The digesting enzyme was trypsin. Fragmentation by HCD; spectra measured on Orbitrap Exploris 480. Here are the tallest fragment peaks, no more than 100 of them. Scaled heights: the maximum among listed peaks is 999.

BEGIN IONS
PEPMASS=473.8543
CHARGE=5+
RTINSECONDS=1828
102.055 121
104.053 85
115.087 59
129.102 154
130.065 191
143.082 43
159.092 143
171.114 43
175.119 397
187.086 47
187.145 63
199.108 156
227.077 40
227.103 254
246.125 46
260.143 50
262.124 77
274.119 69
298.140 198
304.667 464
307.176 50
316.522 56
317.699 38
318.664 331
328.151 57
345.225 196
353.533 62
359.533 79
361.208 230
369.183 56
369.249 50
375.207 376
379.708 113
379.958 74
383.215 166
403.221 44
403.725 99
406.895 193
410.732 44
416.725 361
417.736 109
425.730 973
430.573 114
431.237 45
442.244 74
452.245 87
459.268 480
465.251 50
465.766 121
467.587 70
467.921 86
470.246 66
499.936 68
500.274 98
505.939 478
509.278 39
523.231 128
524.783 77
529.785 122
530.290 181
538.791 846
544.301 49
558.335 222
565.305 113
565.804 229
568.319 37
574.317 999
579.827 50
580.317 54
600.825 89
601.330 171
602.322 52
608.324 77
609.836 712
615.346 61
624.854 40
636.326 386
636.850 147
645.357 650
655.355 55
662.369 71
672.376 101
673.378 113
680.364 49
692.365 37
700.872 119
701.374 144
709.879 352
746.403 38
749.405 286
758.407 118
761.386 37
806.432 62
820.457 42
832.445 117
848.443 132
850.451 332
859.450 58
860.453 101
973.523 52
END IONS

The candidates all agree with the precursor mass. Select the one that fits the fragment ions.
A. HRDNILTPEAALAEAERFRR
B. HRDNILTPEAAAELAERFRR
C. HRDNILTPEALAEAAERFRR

Choose B, HRDNILTPEAAAELAERFRR.

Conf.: very strong, 99%
Ion assignments: 102.06 imm E; 115.09 int. AA-CO; 143.08 int. AA; 171.11 int. TP-CO; 175.12 y1; 199.11 int. TP; 227.10 int. PE; 262.12 b4++; 298.14 int. PEA; 316.52 y7+++; 317.70 y4++; 318.66 b5++; 328.15 int. TPE; 359.53 y8+++; 375.21 b6++; 383.22 y9+++; 406.90 y10+++; 416.73 b7-H2O++; 417.74 y6++; 425.73 b7++; 430.57 y11+++; 465.25 b8-H2O++; 465.77 y7-NH3++; 470.25 precursor-H2O^5; 505.94 y13+++; 523.23 b4; 530.29 y8-NH3++; 565.80 y9-NH3++; 574.32 y9++; 600.83 y10-H2O++; 601.33 y10-NH3++; 608.32 a5; 609.84 y10++; 636.33 b5; 636.85 y11-NH3++; 645.36 y11++; 700.87 y12-H2O++; 701.37 y12-NH3++; 709.88 y12++; 746.40 y5-NH3; 749.41 b6; 758.41 y13++; 832.45 b7-H2O; 850.45 b7
Probably mixed in: MKLVSWNVNGLR/3 at m/z 472.93, with 260.14 b2; 345.23 y3; 459.27 y4; 558.34 y5; 672.38 y6; 859.45 b7